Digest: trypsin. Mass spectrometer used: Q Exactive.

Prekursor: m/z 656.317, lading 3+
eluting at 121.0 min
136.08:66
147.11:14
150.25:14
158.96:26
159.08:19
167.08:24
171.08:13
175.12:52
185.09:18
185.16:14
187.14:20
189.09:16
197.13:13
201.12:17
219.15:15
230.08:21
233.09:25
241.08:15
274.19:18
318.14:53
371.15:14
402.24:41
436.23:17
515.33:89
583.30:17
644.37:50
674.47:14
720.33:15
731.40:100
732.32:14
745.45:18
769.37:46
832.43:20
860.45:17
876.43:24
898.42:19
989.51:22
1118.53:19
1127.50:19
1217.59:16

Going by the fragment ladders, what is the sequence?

A precursor at m/z 656.317 with charge 3+ means a neutral mass of 1965.929 Da.

y series (read from the C-terminus; start 19.018, water plus a proton):
y1 175.12: +156.10 = R
y2 274.19: +99.07 = V
y3 402.24: +128.05 = Q
y4 515.33: +113.09 = L/I
y5 644.37: +129.04 = E
y6 731.40: +87.03 = S
y7 860.45: +129.05 = E
y9 1118.53: +258.08 = maybe E + E
y10 1217.59: +99.06 = V
What is left from the last y ion to MH+: 749.35 = a gap (residues unknown)

Reading, N- to C-terminus: [gap 749.35]V[gap 258.08]ESELQVR (unresolved stretches are given as masses). Leu and Ile weigh the same, so both are written L.

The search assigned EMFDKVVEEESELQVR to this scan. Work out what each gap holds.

The gap of 749.35 is EMFDKV, calculated 749.342.
The gap of 258.08 is EE, calculated 258.085.
Its calculated mass is 1965.935 Da, and the precursor gives 1965.929.

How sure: very high, 99%
Peaks accounted for: 175.12 = y1 | 233.09 = a2 | 274.19 = y2 | 402.24 = y3 | 515.33 = y4 | 644.37 = y5 | 731.40 = y6 | 732.32 = b6-H2O | 860.45 = y7 | 1118.53 = y9 | 1217.59 = y10